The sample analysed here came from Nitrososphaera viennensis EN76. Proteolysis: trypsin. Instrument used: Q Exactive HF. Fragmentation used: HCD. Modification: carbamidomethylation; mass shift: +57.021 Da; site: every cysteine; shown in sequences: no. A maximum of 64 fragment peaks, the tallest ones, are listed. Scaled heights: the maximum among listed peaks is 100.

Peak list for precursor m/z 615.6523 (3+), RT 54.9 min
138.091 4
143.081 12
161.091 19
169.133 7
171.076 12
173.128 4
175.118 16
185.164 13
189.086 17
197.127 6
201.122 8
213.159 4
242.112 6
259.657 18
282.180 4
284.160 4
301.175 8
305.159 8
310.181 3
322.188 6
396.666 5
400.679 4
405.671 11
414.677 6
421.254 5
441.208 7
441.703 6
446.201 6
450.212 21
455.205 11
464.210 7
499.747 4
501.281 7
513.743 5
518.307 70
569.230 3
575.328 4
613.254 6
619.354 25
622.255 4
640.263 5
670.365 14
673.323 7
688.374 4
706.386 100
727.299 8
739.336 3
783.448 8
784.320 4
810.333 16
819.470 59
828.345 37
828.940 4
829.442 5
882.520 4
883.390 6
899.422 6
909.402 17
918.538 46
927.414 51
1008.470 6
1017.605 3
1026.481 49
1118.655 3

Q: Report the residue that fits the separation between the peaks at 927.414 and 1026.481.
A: The distance between the peaks is 99.067, which fits the residue mass of valine (V), 99.068.

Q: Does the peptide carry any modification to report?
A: The answer is no.

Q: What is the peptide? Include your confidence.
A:
  STATDHNTVVISTPVFR | 99%

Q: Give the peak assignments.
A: 175.118 y1 | 322.188 y2 | 421.254 y3 | 518.307 y4 | 259.657 y4++ | 619.354 y5 | 310.181 y5++ | 706.386 y6 | 819.470 y7 | 918.538 y8 | 1017.605 y9 | 1118.655 y10 | 828.940 y15++ | 189.086 b2 | 613.254 b6 | 727.299 b7 | 828.345 b8 | 414.677 b8++ | 927.414 b9 | 464.210 b9++ | 1026.481 b10 | 513.743 b10++ | 305.159 y2-NH3 | 501.281 y4-NH3 | 301.175 y5-H2O++ | 688.374 y6-H2O | 171.076 b2-H2O | 242.112 b3-H2O | 810.333 b8-H2O | 405.671 b8-H2O++ | 909.402 b9-H2O | 455.205 b9-H2O++ | 1008.470 b10-H2O | 161.091 a2 | 899.422 a9 | 169.133 internal PV-CO | 173.128 internal TV-CO | 185.164 internal VI-CO | 197.127 internal PV | 201.122 internal TV | 213.159 internal VI | 829.442 y15++ 13C

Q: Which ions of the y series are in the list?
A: y1, y2, y3, y4, y5, y6, y7, y8, y9, y10 and y15.